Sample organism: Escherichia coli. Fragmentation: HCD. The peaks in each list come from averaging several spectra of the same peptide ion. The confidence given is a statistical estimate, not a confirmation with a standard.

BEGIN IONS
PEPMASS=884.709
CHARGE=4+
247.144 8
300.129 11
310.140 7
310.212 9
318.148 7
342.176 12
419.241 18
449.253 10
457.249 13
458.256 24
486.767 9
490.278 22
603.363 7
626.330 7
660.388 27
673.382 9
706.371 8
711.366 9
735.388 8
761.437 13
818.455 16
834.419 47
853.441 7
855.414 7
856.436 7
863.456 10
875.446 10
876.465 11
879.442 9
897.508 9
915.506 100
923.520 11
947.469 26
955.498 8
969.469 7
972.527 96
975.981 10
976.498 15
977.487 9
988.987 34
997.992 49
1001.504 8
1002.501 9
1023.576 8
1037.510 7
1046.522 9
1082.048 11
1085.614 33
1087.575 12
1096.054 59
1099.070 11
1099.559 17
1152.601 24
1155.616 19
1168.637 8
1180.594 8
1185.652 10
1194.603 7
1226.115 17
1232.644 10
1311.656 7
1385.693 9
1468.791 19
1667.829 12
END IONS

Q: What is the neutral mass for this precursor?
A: Using (m/z − 1.00728) × 4, the mass is 3534.807 Da.

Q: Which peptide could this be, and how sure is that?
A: VFIEHNDNFRLPANPETPVIM(+15.99)IGPGTGIAPFR
Estimated probability: 0.99

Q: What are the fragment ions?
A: 915.506 [y9], 972.527 [y10], 1096.054 [b19^2], 997.992 [b17^2], 834.419 [b14^2], 988.987 [b17-H2O^2], 1085.614 [y11], 660.388 [y6], 947.469 [b16^2], 1152.601 [b20^2], 458.256 [y9^2], 490.278 [y4], 419.241 [y3], 1226.115 [b21^2], 818.455 [y8], 457.249 [int. PVIM(+15.99)], 761.437 [y7], 1667.829 [b14], 1232.644 [y12], 449.253 [y9-H2O^2], 486.767 [y10^2], 310.212 [int. PVI], 1385.693 [b11], 1046.522 [b18^2], 1168.637 [y12-CH4SO], 247.144 [b2], 955.498 [y10-NH3], 1037.510 [b18-H2O^2], 626.330 [b5], 318.148 [int. M(+15.99)IG], 603.363 [y5]

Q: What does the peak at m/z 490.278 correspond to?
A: m/z 490.278 is y4: the last 4 residues (APFR), charge 1+.

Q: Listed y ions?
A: y3, y4, y5, y6, y7, y8, y9, y10, y11 and y12.

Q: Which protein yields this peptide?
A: Sulfite reductase [NADPH] flavoprotein alpha-component (cysJ, P38038), residues 437 to 468.